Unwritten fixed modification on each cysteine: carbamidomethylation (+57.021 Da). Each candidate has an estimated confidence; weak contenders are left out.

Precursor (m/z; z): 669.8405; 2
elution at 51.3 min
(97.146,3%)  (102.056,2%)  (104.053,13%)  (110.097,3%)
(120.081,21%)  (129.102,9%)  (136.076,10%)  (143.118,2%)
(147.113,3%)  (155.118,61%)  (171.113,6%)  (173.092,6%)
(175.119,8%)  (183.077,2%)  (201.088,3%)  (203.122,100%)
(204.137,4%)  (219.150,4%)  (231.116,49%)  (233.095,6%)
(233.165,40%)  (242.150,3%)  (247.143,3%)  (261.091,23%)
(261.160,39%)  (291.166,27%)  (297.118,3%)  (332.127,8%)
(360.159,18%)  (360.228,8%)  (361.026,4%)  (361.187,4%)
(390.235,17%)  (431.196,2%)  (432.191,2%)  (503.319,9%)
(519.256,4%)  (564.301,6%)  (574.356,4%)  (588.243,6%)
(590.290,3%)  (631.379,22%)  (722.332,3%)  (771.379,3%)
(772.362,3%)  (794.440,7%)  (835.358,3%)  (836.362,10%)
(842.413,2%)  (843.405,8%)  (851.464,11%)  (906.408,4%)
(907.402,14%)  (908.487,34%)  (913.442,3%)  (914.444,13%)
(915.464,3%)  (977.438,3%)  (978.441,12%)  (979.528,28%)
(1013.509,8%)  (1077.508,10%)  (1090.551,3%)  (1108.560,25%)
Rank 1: VMEAGGYGALVSGK (high, 99%)
Modifications: none; Molecular formula: C58H95N15O19S; Monoisotopic mass: 1337.6649 Da; Error: +1.1 ppm; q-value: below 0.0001; Order taken from the database: V1-M2
What each peak is: 102.056 imm(E) | 104.053 imm(M) | 129.102 y1-H2O | 136.076 imm(Y) | 147.113 y1 | 173.092 int(EA-CO) | 183.077 int(EA-H2O) | 201.088 int(EA) | 203.122 a2 | 204.137 y2 | 231.116 b2 | 233.095 int(ME-CO) | 242.150 int(GAL) | 261.091 int(ME) | 291.166 y3 | 332.127 int(MEA) | 360.159 b3 | 390.235 y4 | 431.196 b4 | 503.319 y5 | 574.356 y6 | 631.379 y7 | 794.440 y8 | 836.362 b9 | 851.464 y9 | 908.487 y10 | 979.528 y11 | 1090.551 y12-H2O | 1108.560 y12

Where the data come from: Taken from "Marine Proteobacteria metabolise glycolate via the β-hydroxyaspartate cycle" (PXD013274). The sample analysed here came from Paracoccus denitrificans PD1222. The study asks how marine Proteobacteria assimilate glyoxylate derived from glycolate, and proposes the β-hydroxyaspartate cycle. The proteome of Paracoccus denitrificans grown on glycolate was compared with growth on succinate, with four replicate cultures per carbon source. Mid-exponential cells in minimal medium with succinate or glycolate; SDS lysis with heat and sonication, TCEP reduction, iodoacetamide alkylation, SP3 cleanup, trypsin digestion, C18 desalting; LC-MS/MS on Q Exactive. Sample details: strain: PD1222; material: cells; time: mid-exponential phase; extract: SDS lysate, tryptic peptides (SP3). The digest was prepared with trypsin. The instrument used was Q Exactive.